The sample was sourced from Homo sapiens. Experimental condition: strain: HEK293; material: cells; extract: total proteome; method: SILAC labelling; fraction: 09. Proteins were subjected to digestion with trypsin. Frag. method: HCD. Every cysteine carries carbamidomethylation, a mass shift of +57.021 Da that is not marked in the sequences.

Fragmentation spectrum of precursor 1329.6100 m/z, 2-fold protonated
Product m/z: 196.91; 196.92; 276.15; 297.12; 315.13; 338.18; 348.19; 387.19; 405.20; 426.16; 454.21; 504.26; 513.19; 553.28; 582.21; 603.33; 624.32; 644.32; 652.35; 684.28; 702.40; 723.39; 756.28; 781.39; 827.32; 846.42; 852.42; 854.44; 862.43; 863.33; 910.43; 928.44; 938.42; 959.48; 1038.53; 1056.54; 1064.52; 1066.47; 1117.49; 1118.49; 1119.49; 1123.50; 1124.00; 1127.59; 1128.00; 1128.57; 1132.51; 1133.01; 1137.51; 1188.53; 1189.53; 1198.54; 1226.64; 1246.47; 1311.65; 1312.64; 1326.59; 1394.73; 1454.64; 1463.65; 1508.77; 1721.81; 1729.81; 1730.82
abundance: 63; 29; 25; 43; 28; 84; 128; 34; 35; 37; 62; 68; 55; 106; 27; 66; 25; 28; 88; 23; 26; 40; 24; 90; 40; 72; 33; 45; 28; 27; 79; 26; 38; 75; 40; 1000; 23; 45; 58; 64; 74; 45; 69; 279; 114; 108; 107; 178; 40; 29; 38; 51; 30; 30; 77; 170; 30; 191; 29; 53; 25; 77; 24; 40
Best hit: EGQESSSSAAN(+0.98)TNPAVAPPCVVVEEK (0.90) or EGQESSSSAANTN(+0.98)PAVAPPCVVVEEK (0.05)
Matched intensity: 44% | Protein's organism: Homo sapiens | Residues the ladder does not order: E1-Q3, E4-A9, A10-T12, P14-A15, V16-A17, E25-K26
Peak identities under the best match: 276.15 [y2], 297.12 [b3-H2O], 315.13 [b3], 387.19 [y3-H2O], 405.20 [y3], 426.16 [b4-H2O], 454.21 [internal PPCV], 504.26 [y4], 513.19 [b5-H2O], 553.28 [internal PPCVV], 603.33 [y5], 652.35 [internal PPCVVV], 702.40 [y6], 862.43 [y7], 863.33 [b9], 959.48 [y8], 1038.53 [y9-H2O], 1056.54 [y9], 1226.64 [y11], 1246.47 [b13-H2O], 1394.73 [y13], 1508.77 [y14]